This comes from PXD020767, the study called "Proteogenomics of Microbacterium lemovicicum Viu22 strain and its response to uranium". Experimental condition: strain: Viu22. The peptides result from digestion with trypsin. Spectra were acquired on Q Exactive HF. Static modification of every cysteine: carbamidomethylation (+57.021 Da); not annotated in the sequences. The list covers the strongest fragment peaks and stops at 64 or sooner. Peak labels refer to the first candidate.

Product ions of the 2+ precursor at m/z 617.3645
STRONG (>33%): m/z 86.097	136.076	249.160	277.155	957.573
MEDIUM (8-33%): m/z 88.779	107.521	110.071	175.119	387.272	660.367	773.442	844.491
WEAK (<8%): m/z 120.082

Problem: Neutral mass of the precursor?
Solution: Applying (m/z − 1.00728) × 2 yields 1232.714 Da.

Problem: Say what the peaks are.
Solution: y1 = 175.12; y3 = 387.27; y6 = 660.37; y8 = 844.49; y9 = 957.57; b2 = 277.16; a2 = 249.16; immonium L/I = 86.10; immonium Y = 136.08

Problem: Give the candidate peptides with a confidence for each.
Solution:
1) YILALTGDLVR	0.99